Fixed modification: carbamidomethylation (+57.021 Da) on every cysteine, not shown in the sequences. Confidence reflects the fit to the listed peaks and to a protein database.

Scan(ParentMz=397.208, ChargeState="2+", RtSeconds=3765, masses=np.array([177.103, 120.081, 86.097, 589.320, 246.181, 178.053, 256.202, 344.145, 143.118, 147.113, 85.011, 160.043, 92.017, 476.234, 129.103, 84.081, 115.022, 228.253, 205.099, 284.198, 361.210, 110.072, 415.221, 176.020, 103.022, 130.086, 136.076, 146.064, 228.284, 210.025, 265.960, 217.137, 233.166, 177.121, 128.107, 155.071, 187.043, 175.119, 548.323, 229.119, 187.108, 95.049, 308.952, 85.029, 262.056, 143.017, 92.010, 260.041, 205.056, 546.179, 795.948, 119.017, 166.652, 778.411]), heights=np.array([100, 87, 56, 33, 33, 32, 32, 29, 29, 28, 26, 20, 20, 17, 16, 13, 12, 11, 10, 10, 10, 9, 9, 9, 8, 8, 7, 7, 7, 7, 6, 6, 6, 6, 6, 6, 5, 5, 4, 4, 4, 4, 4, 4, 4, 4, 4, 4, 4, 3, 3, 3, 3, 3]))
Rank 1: GFLDDVK (firm, 98%)
Chemical formula: C36H56N8O12
Intensity explained: 56%
Observed mass: 792.401 Da
Identified fragments: 84.08 -> imm K-NH3, 86.10 -> imm L/I, 120.08 -> imm F, 129.10 -> y1-H2O, 130.09 -> y1-NH3, 147.11 -> y1, 177.10 -> a2, 205.10 -> b2, 229.12 -> internal-LD, 246.18 -> y2, 344.15 -> internal-LDD, 361.21 -> y3, 476.23 -> y4, 589.32 -> y5

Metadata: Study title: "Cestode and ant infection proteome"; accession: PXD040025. Species sampled: Temnothorax nylanderi. Proteolytic enzyme: trypsin. Instrument = Q Exactive HF; fragmentation = HCD.